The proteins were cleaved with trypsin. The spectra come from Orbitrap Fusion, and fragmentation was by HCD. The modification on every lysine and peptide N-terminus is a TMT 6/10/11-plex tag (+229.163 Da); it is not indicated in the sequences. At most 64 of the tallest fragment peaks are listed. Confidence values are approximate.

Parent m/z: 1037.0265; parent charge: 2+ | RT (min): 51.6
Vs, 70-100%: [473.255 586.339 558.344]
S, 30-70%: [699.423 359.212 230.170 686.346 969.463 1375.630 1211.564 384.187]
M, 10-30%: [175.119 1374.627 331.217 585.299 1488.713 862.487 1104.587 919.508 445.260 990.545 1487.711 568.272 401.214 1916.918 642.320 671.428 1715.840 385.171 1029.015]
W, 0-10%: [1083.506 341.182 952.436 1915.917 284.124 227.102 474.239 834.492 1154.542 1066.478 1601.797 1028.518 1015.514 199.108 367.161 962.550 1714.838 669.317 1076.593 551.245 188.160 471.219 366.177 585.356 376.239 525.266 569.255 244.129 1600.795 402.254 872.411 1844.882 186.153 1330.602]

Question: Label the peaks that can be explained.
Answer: 175.119: y1 | 401.214: y3 | 585.299: y5 | 686.346: y6 | 872.411: y8 | 969.463: y9 | 1083.506: y10 | 1154.542: y11 | 1211.564: y12 | 1374.627: y13 | 1487.711: y14 | 1600.795: y15 | 1714.838: y16 | 359.212: b1 | 473.255: b2 | 586.339: b3 | 699.423: b4 | 862.487: b5 | 919.508: b6 | 990.545: b7 | 1104.587: b8 | 384.187: y3-NH3 | 471.219: y4-NH3 | 568.272: y5-NH3 | 669.317: y6-NH3 | 952.436: y9-NH3 | 1066.478: y10-NH3 | 331.217: a1 | 445.260: a2 | 558.344: a3 | 671.428: a4 | 834.492: a5 | 962.550: a7 | 1076.593: a8 | 1028.518: parent-NH3++ | 199.108: internal-TP | 227.102: internal-PE | 284.124: internal-PGE | 385.171: internal-PGET | 569.255: internal-PGETPS | 230.170: intact tag | 1029.015: parent-NH3++ M+1 | 1375.630: y13 M+1 | 1488.713: y14 M+1 | 1601.797: y15 M+1 | 1715.840: y16 M+1

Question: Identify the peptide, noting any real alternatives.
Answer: {"ENILYGANPGETPSPER": "almost certain"}

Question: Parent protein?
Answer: LD18126p (EG:171D11.2, Q8SWW9), residues 539 to 555.

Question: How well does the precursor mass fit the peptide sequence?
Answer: The calculated m/z is 1037.0261, so the error is +0.3 ppm.

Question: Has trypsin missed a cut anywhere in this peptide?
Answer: It has none.